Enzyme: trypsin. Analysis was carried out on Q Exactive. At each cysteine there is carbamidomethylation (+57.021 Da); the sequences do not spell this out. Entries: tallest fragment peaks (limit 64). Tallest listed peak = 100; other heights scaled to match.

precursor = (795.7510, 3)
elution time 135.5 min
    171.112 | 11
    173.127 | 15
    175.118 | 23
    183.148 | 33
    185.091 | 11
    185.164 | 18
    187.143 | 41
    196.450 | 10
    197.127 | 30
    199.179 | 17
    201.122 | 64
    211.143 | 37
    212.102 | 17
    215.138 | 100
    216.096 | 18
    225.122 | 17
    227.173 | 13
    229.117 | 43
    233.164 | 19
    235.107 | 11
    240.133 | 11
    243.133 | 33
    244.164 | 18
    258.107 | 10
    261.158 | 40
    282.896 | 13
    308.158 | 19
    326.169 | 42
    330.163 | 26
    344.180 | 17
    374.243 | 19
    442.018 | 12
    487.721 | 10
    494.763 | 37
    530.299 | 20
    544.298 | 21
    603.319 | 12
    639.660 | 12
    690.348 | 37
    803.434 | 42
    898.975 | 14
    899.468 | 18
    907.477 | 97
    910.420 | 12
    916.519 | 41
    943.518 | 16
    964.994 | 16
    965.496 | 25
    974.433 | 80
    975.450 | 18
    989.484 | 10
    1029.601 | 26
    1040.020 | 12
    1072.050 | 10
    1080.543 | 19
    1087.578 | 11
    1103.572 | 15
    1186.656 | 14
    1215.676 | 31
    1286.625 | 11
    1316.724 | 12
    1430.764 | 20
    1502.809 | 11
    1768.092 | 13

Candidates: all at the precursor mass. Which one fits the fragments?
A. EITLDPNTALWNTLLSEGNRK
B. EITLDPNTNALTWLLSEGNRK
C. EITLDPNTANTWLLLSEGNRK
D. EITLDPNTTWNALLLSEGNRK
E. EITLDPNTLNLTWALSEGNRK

Candidate C. Matched b and y fragment ions: 10 for A, 10 for B, 13 for C, 10 for D and 8 for E.

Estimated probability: 99%
Marked peaks: 215.14 (a(2)), 225.12 (b(2)-18), 243.13 (b(2)), 326.17 (b(3)-18), 330.16 (internal-TLD), 344.18 (b(3)), 603.32 (y(5)), 690.35 (y(6)), 803.43 (y(7)), 898.98 (y(16)-17(2+)), 899.47 (y(16)-17(2+)+i), 907.48 (y(16)(2+)), 916.52 (y(8)), 964.99 (y(17)(2+)), 965.50 (y(17)(2+)+i), 1029.60 (y(9)), 1072.05 (y(19)(2+)), 1215.68 (y(10)), 1316.72 (y(11)), 1430.76 (y(12))